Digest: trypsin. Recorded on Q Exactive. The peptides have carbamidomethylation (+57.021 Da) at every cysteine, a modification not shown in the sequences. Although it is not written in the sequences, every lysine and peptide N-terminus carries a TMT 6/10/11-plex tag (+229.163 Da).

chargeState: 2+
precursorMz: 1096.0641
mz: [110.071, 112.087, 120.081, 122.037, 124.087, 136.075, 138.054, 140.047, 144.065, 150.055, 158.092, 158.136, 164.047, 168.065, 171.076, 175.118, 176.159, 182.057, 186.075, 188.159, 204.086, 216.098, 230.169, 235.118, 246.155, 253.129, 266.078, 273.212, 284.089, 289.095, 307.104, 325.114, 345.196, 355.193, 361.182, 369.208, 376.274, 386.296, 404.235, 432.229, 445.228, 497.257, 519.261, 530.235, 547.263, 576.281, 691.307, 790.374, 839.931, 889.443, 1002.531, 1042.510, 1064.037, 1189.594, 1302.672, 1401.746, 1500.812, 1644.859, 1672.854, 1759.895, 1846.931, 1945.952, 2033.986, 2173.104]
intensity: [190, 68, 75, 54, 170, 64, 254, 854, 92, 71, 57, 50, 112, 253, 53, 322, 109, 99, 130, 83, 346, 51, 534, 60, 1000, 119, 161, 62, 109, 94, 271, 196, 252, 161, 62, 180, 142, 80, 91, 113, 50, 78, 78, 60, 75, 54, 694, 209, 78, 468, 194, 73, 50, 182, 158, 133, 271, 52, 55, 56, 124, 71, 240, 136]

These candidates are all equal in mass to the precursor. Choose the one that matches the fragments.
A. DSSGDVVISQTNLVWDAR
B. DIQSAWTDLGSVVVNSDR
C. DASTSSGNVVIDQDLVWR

A
Totals of matched b and y ions: 21 for A, 3 for B and 3 for C.

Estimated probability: 0.99
Explained peaks:
m/z 112.087: immonium R-NH3
m/z 158.092: y1-NH3
m/z 175.118: y1
m/z 216.098: internal-SQ
m/z 230.169: cleaved tag
m/z 246.155: y2
m/z 345.196: b1
m/z 361.182: y3
m/z 404.235: a2
m/z 432.229: b2
m/z 519.261: b3
m/z 530.235: y4-NH3
m/z 547.263: y4
m/z 576.281: b4
m/z 691.307: b5
m/z 790.374: b6
m/z 889.443: b7
m/z 1002.531: b8
m/z 1189.594: y10
m/z 1302.672: y11
m/z 1401.746: y12
m/z 1500.812: y13
m/z 1644.859: b14
m/z 1672.854: y15
m/z 1759.895: y16
m/z 1846.931: y17
m/z 1945.952: b16